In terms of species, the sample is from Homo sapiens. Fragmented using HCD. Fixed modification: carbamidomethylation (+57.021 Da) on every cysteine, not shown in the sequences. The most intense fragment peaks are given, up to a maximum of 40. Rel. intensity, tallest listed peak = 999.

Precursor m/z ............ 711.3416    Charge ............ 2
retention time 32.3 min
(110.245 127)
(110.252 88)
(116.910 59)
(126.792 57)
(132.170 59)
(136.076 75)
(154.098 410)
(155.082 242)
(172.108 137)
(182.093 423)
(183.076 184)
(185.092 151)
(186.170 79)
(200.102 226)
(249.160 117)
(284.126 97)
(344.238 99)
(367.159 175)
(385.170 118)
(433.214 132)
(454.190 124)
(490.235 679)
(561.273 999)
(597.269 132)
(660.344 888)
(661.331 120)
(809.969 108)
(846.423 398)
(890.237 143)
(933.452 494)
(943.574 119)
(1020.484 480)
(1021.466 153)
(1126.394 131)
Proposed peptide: QATTSSWVAGSGNR
Confidence in the match: very high, 99%
Modifications: none | Elemental formula: C58H92N20O22 | Bond coverage: 8 of 13 | Protein match: Sushi domain-containing protein 6 (SUSD6, Q92537) | Observed mass: 1420.669 Da | Order not fixed by the main ion series: Q1-A2, S11-R14
Fragment matches: y4 (433.214); y5 (490.235); y6 (561.273); y7 (660.344); y8 (846.423); y9 (933.452); y10 (1020.484); b2 (200.102); b2-H2O (182.093); b2-NH3 (183.076); b3-NH3 (284.126); b4-NH3 (385.170); a2 (172.108)